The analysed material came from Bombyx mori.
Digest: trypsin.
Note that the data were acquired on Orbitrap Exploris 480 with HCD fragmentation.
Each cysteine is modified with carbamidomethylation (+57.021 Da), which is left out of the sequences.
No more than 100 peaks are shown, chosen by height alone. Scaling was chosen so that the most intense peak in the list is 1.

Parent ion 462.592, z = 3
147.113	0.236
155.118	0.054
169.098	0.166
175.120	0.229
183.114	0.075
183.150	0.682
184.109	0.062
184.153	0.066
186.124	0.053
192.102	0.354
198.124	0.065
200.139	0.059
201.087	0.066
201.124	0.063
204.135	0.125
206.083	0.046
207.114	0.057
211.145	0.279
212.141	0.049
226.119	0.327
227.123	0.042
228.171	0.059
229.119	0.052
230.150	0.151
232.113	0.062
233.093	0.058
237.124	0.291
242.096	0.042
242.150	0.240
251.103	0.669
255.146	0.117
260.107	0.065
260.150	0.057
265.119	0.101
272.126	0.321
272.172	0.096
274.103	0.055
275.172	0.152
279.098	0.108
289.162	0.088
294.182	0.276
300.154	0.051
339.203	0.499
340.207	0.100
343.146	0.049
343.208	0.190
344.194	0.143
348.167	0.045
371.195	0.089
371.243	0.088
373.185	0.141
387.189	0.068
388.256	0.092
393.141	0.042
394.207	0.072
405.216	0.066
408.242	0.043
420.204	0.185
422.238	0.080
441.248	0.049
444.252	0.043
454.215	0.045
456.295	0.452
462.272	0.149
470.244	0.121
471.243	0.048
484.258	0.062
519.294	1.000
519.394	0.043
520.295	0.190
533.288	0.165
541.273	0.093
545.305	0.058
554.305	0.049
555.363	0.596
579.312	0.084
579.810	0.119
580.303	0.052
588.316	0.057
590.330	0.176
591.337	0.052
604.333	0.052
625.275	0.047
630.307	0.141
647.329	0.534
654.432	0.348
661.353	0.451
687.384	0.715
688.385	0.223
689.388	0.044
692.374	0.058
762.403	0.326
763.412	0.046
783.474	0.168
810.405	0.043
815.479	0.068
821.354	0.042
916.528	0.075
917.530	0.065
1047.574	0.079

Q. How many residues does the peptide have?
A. Number of residues: 12.

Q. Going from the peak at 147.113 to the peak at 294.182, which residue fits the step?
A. The distance between the peaks is 147.069, which fits the residue mass of phenylalanine (F), 147.068.

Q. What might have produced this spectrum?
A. PLQMTKPAPQFK
Confidence: 0.99

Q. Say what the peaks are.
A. 147.113 y1+ | 183.150 a2+ | 184.153 a2+ iso1 | 211.145 b2+ | 260.150 y4++ | 294.182 y2+ | 339.203 b3+ | 340.207 b3+ iso1 | 344.194 y6++ | 373.185 int(PQF) | 394.207 int(PAPQ) | 405.216 y3-NH3+ | 408.242 y7++ | 422.238 y3+ | 470.244 b4+ | 471.243 b4+ iso1 | 519.294 y4+ | 520.295 y4+ iso1 | 579.312 y10-H2O++ | 579.810 y10-H2O++ iso1 | 588.316 y10++ | 590.330 y5+ | 591.337 y5+ iso1 | 687.384 y6+ | 688.385 y6+ iso1 | 689.388 y6+ iso2 | 815.479 y7+ | 916.528 y8+ | 917.530 y8+ iso1 | 1047.574 y9+